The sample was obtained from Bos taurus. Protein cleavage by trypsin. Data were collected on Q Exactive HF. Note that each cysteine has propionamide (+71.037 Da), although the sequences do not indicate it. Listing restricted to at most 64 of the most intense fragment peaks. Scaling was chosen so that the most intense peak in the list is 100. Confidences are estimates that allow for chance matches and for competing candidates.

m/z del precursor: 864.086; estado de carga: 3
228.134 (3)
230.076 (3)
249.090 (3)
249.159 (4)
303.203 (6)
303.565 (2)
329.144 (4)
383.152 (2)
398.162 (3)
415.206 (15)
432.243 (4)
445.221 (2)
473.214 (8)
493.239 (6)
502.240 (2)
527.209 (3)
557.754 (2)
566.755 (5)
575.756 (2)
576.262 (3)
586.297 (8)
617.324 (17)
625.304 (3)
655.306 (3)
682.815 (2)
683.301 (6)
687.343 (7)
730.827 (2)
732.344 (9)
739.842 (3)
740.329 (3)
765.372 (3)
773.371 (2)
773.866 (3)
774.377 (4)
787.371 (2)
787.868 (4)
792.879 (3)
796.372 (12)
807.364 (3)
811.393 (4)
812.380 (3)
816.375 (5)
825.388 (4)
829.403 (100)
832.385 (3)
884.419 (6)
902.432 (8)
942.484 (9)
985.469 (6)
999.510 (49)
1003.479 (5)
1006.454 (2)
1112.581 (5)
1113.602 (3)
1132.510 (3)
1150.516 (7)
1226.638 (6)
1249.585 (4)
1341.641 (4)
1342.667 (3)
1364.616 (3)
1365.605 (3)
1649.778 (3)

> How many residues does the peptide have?
24 residues.

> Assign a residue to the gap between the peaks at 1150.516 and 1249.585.
The spacing of 99.069 matches valine (V), whose residue mass is 99.068.

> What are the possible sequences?
TAYHLTSQTM[Oxidation]VDNLGLPDGQEGVK (prob. 99%)

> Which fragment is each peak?
y8 (829.40) | y10 (999.51) | y6 (617.32) | y8^2+ (415.21) | b14^2+ (796.37) | y9 (942.48) | y7 (732.34) | b8 (902.43) | b5 (586.30) | b4 (473.21) | b6 (687.34) | b10 (1150.52) | y3 (303.20) | b9-18 (985.47) | b8-18 (884.42) | y12 (1226.64) | b9-18^2+ (493.24) | b10-18^2+ (566.76) | b9 (1003.48) | b15-17^2+ (816.38) | y11 (1112.58) | y13 (1341.64) | VDN internal (329.14) | y4 (432.24) | y8-18 (811.39) | b11 (1249.59) | b7 (774.38) | b14-17^2+ (787.87) | PDGQE internal (527.21) | b13^2+ (739.84) | b10^2+ isotope (576.26) | b10-18 (1132.51) | y8-17 (812.38) | b11^2+ (625.30) | NL internal (228.13) | TM[Oxidation] internal (249.09) | DN internal (230.08) | b12 (1364.62) | b10^2+ (575.76) | b13-18^2+ (730.83) | b9^2+ (502.24) | b12^2+ (682.82) | b14-18^2+ (787.37) | a4 (445.22)

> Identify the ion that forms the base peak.
The identity of the m/z 829.403 peak is y8: the last 8 residues (PDGQEGVK), charge 1+.

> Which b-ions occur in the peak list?
b4, b5, b6, b7, b8, b9, b10, b11, b12, b13 and b14.

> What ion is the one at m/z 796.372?
It is b14^2+ at m/z 796.372: the first 14 residues (TAYHLTSQTMVDNL), charge 2+.

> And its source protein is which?
Enoyl-CoA hydratase domain-containing protein 3, mitochondrial (ECHDC3, E1BLR8), residues 265 to 288.